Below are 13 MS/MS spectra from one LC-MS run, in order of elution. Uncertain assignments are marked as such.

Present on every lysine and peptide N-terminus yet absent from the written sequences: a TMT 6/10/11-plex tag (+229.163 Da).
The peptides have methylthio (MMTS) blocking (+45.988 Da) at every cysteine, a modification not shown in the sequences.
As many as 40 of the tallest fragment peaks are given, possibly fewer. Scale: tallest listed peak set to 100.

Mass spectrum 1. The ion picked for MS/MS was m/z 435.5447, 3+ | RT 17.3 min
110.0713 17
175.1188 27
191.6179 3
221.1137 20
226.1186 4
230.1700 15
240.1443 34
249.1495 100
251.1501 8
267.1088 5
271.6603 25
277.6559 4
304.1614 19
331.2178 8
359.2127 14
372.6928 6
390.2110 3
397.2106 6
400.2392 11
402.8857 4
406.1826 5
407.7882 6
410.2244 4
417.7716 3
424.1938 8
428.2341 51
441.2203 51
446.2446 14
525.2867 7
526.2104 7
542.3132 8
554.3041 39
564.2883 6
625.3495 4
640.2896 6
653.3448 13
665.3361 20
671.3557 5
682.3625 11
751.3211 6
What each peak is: y1 +R 175.1188; y2 +E 304.1614; y3 +H 441.2203; y3(2+) 221.1137; y4 +L 554.3041; y4(2+) 277.6559; y5 +Q 682.3625; y6(2+) +P 390.2110; b1 +E 359.2127; b2 +S[+79.9663] 526.2104; b4 +PQ 751.3211; y3-NH3 424.1938; y5-NH3 665.3361; b2-H3PO4 428.2341; b3-H3PO4 525.2867; b4-H3PO4 653.3448; a1 331.2178; parent-H3PO4(3+) 402.8857; internal PQ 226.1186; internal LH 251.1501; internal HE 267.1088; imm H 110.0713; whole tag 230.1700
Sequence: ES[+79.9663]PQLHER
Chance of being right: 0.99
Lower-ranked matches: none
Molecular formula: C49[13C]4H87N15[15N]O20P; Calculated monoisotopic mass: 1303.6125 Da; Precursor error: -0.2 ppm; Bonds covered: 7 of 7; Protein: Junctophilin-2 (Jph2, Q9ET78); Precursor neutral mass: 1303.612 Da

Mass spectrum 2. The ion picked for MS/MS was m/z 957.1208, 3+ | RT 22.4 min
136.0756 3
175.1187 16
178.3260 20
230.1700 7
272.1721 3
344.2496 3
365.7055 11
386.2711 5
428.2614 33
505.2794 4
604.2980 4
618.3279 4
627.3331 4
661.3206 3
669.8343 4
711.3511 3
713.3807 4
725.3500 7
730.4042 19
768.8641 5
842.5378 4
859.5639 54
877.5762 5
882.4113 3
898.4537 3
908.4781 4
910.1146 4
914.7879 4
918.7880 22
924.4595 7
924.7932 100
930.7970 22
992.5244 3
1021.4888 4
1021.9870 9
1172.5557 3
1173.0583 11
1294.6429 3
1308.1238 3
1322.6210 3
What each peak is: y1 +R 175.1187; y4 +PGV 428.2614; b1 +R 386.2711; b5 730.4042; b5(2+) 365.7055; b9(2+) 604.2980; b10(2+) +N 661.3206; b11(2+) +Q 725.3500; b12(2+) +S 768.8641; y10-H3PO4(2+) 505.2794; y12-H3PO4(2+) 618.3279; y19-H3PO4(2+) 1021.4888; b5-NH3 713.3807; b7-NH3 898.4537; b20-H3PO4(2+) 1172.5557; parent-H3PO4(3+) 924.4595; imm Y 136.0756; whole tag 230.1700
Sequence: RAASDGQYENQSPEATSPRS[+79.9663]PGVR
Chance of being right: 0.60
Lower-ranked matches: RAASDGQYENQSPEATS[+79.9663]PRSPGVR, probability 0.20; something unlisted, probability 0.20
Protein: Tensin-1 (Tns1, E9Q0S6); Precursor neutral mass: 2868.341 Da

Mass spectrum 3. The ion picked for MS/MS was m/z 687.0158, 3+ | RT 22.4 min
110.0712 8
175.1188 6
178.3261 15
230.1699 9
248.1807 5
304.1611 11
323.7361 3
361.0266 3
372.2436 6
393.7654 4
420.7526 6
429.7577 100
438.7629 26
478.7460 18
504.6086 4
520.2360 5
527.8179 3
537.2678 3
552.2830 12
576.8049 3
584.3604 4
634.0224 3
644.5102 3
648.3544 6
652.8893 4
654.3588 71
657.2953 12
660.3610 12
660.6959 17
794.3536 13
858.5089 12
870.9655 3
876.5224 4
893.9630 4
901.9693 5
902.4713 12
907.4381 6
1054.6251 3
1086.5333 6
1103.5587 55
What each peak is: y1 +R 175.1188; y2 +E 304.1611; y4 +SE 520.2360; y5 +H 657.2953; y6 +H 794.3536; y7 +L 907.4381; y9 +PV 1103.5587; y9(2+) 552.2830; b4(2+) 478.7460; b6(2+) +PV 576.8049; y9-NH3 1086.5333; b3-H3PO4(2+) 372.2436; b4-H3PO4 858.5089; b4-H3PO4(2+) 429.7577; b6-H3PO4 1054.6251; b6-H3PO4(2+) 527.8179; b7-H3PO4(2+) 584.3604; b8-H3PO4(2+) 652.8893; parent-H3PO4(3+) 654.3588; imm H 110.0712; whole tag 230.1699
Sequence: S[+79.9663]KSDPVLHHSEER
Chance of being right: 0.70
Lower-ranked matches: SKS[+79.9663]DPVLHHSEER, probability 0.30
Protein: Endosomal transmembrane epsin interactor 1 (Entrep1, Q4FZH1); Precursor neutral mass: 2058.026 Da

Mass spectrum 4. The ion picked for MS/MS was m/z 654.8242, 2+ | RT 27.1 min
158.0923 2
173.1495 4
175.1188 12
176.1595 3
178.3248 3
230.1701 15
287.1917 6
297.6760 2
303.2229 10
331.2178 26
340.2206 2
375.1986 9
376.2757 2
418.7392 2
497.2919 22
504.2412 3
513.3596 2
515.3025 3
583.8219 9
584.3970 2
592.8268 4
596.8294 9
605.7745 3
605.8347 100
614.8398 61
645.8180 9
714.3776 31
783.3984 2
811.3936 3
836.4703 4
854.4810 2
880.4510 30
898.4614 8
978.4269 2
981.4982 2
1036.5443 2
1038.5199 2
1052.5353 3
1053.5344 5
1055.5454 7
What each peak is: y1 +R 175.1188; y3 +AE 375.1986; y4 +E 504.2412; y6 +PI 714.3776; y8 +PS[+79.9663] 978.4269; b1 +T 331.2178; y1-NH3 158.0923; y7-H3PO4 783.3984; y8-H3PO4 880.4510; b3-H3PO4 497.2919; b6-H3PO4 836.4703; b8-H3PO4 1036.5443; a1 303.2229; parent-H3PO4(2+) 605.8347; parent-H2O(2+) 645.8180; whole tag 230.1701
Sequence: TPS[+79.9663]PIEAER
Chance of being right: 0.99
Lower-ranked matches: none
Molecular formula: C50[13C]4H91N13[15N]O21P; Calculated monoisotopic mass: 1307.6325 Da; Precursor error: +1.0 ppm; Bonds covered: 5 of 8; Protein: Titin (Ttn, A2ASS6); Precursor neutral mass: 1307.634 Da

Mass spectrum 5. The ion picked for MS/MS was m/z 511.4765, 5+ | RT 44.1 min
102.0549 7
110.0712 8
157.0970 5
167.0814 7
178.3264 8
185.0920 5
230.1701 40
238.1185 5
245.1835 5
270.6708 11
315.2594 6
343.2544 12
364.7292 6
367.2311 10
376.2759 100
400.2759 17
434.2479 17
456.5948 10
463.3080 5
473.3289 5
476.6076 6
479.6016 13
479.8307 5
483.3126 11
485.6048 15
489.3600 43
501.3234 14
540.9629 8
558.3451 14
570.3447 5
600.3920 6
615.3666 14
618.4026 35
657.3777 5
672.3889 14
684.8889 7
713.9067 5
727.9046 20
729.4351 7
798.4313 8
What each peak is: y1 +K 376.2759; y2 +L 489.3600; y2(2+) 245.1835; y3 +E 618.4026; b1 +L 343.2544; b2 +G 400.2759; b3 +T 501.3234; b4 +G 558.3451; b5 +G 615.3666; b6 +G 672.3889; y3-H2O 600.3920; y4-NH3 729.4351; y4-H2O(2+) 364.7292; b3-H2O 483.3126; b8-H3PO4 798.4313; b12-H3PO4(2+) 727.9046; a1 315.2594; a3 473.3289; internal SP-CO 157.0970; internal SP-H2O 167.0814; internal SP 185.0920; internal PDK 570.3447; internal PDKS 657.3777; imm E 102.0549; whole tag 230.1701
Sequence: LGTGGGGS[+79.9663]PDKSPSAQELK
Chance of being right: 0.65
Lower-ranked matches: LGTGGGGSPDKS[+79.9663]PSAQELK, probability 0.30
Protein: E3 ubiquitin-protein ligase CHIP (Stub1, Q9WUD1); Precursor neutral mass: 2552.346 Da

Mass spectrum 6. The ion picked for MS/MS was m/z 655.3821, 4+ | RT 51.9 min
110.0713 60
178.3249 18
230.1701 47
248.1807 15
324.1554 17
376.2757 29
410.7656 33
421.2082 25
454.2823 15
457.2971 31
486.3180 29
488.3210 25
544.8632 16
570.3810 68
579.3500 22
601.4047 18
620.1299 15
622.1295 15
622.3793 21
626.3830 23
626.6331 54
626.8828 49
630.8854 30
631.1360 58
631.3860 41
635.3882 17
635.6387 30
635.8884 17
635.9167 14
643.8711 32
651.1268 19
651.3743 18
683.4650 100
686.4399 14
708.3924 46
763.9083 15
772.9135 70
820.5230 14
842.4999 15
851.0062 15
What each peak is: y1 +K 376.2757; y4(2+) +NQK 488.3210; y5(2+) +I 544.8632; y6(2+) +L 601.4047; b2 +VQ 457.2971; b3 +L 570.3810; b4 +L 683.4650; b5 +H 820.5230; b5(2+) 410.7656; b6(2+) +S 454.2823; y7-H3PO4(2+) 635.9167; y8-H3PO4(2+) 686.4399; y11-H3PO4(2+) 851.0062; parent-H3PO4(4+) 630.8854; parent-NH3(4+) 651.1268; imm H 110.0713; whole tag 230.1701; parent-H3PO4(4+)+i 631.1360; parent-H3PO4(4+)+2i 631.3860; parent-NH3(4+)+i 651.3743
Sequence: VQLLHSQNTS[+79.9663]LINQKK
Chance of being right: 0.90
Lower-ranked matches: VQLLHSQNT[+79.9663]SLINQKK, probability 0.05
Molecular formula: C104[13C]12H200N28[15N]3O34P; Calculated monoisotopic mass: 2617.4925 Da; Precursor error: +2.6 ppm; Bonds covered: 9 of 15; Precursor neutral mass: 2617.499 Da

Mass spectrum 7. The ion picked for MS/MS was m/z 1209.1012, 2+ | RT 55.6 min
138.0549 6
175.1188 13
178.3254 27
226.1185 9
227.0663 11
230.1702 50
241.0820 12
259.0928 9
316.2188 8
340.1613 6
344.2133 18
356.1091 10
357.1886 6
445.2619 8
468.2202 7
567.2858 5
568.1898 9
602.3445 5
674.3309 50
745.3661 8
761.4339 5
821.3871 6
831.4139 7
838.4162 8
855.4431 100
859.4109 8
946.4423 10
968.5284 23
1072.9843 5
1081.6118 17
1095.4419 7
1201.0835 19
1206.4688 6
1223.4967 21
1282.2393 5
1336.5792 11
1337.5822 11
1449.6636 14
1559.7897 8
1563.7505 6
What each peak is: y1 +R 175.1188; y7 855.4431; y8 +I 968.5284; y9 +I 1081.6118; b1 +N 344.2133; b2 +T 445.2619; b4 +ND 674.3309; b5 +A 745.3661; b6 +N 859.4109; b7 +S 946.4423; b8 +C 1095.4419; b9 +Q 1223.4967; b10 +I 1336.5792; b11 +I 1449.6636; y7-NH3 838.4162; b9-NH3 1206.4688; a1 316.2188; a6 831.4139; internal PQ 226.1185; internal PQN 340.1613; internal PQNQ 468.2202; internal PQNQV 567.2858; whole tag 230.1702; b10+i 1337.5822
Sequence: NTNDANSCQIIIPQNQVNR
Chance of being right: 0.99
Lower-ranked matches: none
Molecular formula: C95[13C]4H166N31[15N]O34S2; Calculated monoisotopic mass: 2416.1790 Da; Precursor error: +3.7 ppm; Bonds covered: 12 of 18; Precursor neutral mass: 2416.188 Da

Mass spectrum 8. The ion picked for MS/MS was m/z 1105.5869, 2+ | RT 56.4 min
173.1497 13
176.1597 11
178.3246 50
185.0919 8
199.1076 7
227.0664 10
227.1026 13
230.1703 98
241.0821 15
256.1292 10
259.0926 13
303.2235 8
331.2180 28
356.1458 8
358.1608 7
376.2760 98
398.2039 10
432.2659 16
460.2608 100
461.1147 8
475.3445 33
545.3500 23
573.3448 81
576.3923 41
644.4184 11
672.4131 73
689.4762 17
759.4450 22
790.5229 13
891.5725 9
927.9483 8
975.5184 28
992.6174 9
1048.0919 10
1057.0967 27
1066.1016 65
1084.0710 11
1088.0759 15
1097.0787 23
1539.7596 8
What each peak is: y1 +K 376.2760; y2 +V 475.3445; y3 +T 576.3923; y4 +L 689.4762; y5 +T 790.5229; y6 +T 891.5725; y7 +T 992.6174; b1 +T 331.2180; b2 +E 460.2608; b3 +I 573.3448; b4 +V 672.4131; b5 +S 759.4450; b7 +TD 975.5184; a1 303.2235; a2 432.2659; a3 545.3500; a4 644.4184; parent-NH3(2+) 1097.0787; whole tag 230.1703
Sequence: TEIVSTDY[+79.9663]TTTLTVK
Chance of being right: 0.95
Lower-ranked matches: none
Molecular formula: C89[13C]8H163N18[15N]2O35P; Calculated monoisotopic mass: 2209.1536 Da; Precursor error: +2.5 ppm; Bonds covered: 13 of 14; Protein: Titin (Ttn, A2ASS6); Precursor neutral mass: 2209.159 Da

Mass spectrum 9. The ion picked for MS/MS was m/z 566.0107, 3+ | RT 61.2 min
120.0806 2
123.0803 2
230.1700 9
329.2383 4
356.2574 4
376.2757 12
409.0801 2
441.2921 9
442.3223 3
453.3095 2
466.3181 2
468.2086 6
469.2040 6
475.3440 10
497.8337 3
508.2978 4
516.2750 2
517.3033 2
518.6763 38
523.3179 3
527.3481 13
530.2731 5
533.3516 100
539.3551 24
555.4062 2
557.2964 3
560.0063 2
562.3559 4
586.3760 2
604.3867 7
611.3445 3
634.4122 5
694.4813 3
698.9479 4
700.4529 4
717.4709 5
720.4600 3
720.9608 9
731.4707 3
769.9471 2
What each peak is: y1 +K 376.2757; y2 +V 475.3440; y3 +E 604.3867; y4 +L 717.4709; b1 +V 329.2383; b2 +I 442.3223; b3 +L 555.4062; b4(2+) +R 356.2574; b8(2+) 611.3445; y3-H2O 586.3760; b4-NH3 694.4813; b6-H3PO4(2+) 441.2921; b7-H3PO4(2+) 497.8337; b8-H3PO4(2+) 562.3559; parent-H3PO4(3+) 533.3516; parent-H2O(3+) 560.0063; whole tag 230.1700
Sequence: VILRTS[+79.9663]LEVK
Chance of being right: 0.70
Lower-ranked matches: VILRT[+79.9663]SLEVK, probability 0.25
Protein: Titin (Ttn, A2ASS6); Precursor neutral mass: 1695.010 Da

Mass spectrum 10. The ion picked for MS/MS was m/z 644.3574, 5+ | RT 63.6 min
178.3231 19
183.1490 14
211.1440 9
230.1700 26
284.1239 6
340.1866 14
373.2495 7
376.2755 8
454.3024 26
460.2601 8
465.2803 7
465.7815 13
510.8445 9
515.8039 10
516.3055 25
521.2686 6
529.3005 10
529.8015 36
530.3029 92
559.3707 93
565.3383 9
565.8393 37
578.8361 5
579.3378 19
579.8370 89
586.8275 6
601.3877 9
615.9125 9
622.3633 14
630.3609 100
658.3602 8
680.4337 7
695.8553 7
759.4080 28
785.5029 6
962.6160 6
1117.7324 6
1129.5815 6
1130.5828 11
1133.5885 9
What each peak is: y1 +K 376.2755; y4(2+) +SSK 454.3024; y5(2+) +I 510.8445; y6 +P 1117.7324; y6(2+) 559.3707; y6(3+) 373.2495; y7(2+) +I 615.9125; y8(2+) +E 680.4337; y10(2+) +PL 785.5029; b2 +ET 460.2601; b4 +PT 658.3602; b5 +T 759.4080; a4 630.3609; internal PEG 284.1239; internal PLE 340.1866; whole tag 230.1700
Sequence: ETPTTPS[+79.9663]PEGVTAAPLEIPISSKK
Chance of being right: 0.80
Lower-ranked matches: something unlisted, probability 0.20
Precursor neutral mass: 3216.751 Da

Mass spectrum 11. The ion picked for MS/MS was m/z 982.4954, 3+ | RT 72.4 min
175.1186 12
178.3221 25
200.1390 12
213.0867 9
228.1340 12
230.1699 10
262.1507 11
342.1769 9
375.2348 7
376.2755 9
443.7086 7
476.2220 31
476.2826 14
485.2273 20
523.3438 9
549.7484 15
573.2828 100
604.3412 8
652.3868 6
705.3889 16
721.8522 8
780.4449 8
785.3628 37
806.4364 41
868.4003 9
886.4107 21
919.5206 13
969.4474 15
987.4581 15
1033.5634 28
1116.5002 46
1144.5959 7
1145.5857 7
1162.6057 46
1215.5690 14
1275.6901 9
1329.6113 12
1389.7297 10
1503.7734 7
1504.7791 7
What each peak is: y1 +R 175.1186; y2 +S 262.1507; y3 +L 375.2348; y4 +T 476.2826; y5 +Q 604.3412; y6 +T 705.3889; y7 +T 806.4364; y8 +I 919.5206; y9 +N 1033.5634; y10 +E 1162.6057; y11 +I 1275.6901; y12 +N 1389.7297; y13 +N 1503.7734; b3 +NND 573.2828; b5 +PD 785.3628; b6 +T 886.4107; b7 +T 987.4581; b8 +E 1116.5002; b9 +V 1215.5690; b10 +N 1329.6113; y10-H2O 1144.5959; y10-NH3 1145.5857; b6-H2O 868.4003; b7-H2O 969.4474; internal NL-CO 200.1390; internal DP 213.0867; internal NL 228.1340; internal NLN 342.1769; whole tag 230.1699; y13+i 1504.7791
Sequence: NNDPDTTEVNLNNIENITTQTLSR
Chance of being right: 0.99
Lower-ranked matches: none
Molecular formula: C118[13C]4H202N35[15N]O48; Calculated monoisotopic mass: 2944.4577 Da; Precursor error: +2.3 ppm; Bonds covered: 20 of 23; Protein: Leiomodin-2 (Lmod2, Q3UHZ5); Precursor neutral mass: 2944.464 Da

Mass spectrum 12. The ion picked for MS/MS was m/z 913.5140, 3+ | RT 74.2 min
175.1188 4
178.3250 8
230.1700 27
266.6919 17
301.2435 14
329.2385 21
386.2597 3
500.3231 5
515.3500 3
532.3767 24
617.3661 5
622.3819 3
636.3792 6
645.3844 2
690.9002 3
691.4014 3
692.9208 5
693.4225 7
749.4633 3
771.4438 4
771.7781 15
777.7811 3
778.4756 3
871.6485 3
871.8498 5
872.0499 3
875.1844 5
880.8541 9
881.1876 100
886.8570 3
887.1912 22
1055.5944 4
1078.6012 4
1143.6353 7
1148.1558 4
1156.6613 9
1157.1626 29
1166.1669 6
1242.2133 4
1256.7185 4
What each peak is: y1 +R 175.1188; y2 +K 532.3767; y2(2+) 266.6919; y7 1143.6353; y8 +I 1256.7185; b1 +V 329.2385; y2-NH3 515.3500; y17-H3PO4(2+) 1156.6613; b5-H3PO4(2+) 500.3231; b9-H3PO4(2+) 636.3792; b10-H3PO4(2+) 692.9208; b11-H3PO4(2+) 749.4633; a1 301.2435; parent-H3PO4(3+) 880.8541; whole tag 230.1700; b10-H3PO4(2+)+i 693.4225
Sequence: VPKFS[+79.9663]GGSAIIGYYLDKR
Chance of being right: 0.80
Lower-ranked matches: VPKFSGGS[+79.9663]AIIGYYLDKR, probability 0.05
Protein: Myomesin 2 (Myom2, Q14BI5); Precursor neutral mass: 2737.520 Da

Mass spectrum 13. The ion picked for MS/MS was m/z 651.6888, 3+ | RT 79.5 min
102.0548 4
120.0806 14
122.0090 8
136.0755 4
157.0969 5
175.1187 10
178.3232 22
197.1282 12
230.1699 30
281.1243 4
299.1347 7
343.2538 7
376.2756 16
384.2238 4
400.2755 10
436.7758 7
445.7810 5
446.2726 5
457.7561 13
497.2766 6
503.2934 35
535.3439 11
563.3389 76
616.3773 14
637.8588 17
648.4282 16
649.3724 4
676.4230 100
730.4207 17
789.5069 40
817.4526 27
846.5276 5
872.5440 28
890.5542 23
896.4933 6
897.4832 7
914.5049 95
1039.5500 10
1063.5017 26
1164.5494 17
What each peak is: y1 +R 175.1187; y4 +TGL 446.2726; y5 +G 503.2934; y6 +L 616.3773; y7 +N 730.4207; y8 +S 817.4526; y9 +P 914.5049; y9(2+) 457.7561; y10 +C 1063.5017; y11 +T 1164.5494; b1 +L 343.2538; b2 +G 400.2755; b3 +Y 563.3389; b4 +I 676.4230; b5 +L 789.5069; b6 +T 890.5542; b7 +C 1039.5500; y9-H2O 896.4933; y9-NH3 897.4832; b6-H2O 872.5440; a3 535.3439; a4 648.4282; internal PSN-H2O 281.1243; internal PSN 299.1347; imm Y 136.0755; whole tag 230.1699
Sequence: LGYILTCPSNLGTGLR
Chance of being right: 0.99
Lower-ranked matches: none
Molecular formula: C83[13C]4H146N21[15N]O24S2; Calculated monoisotopic mass: 1952.0426 Da; Precursor error: +1.0 ppm; Bonds covered: 13 of 15; Precursor neutral mass: 1952.045 Da

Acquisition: The biological source of the sample is Mus musculus. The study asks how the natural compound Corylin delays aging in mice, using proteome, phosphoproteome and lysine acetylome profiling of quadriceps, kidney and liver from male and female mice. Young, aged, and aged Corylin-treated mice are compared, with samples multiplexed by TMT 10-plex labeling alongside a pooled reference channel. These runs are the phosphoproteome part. Digestion of the proteins employed trypsin. Instrument of acquisition: Orbitrap Fusion Lumos.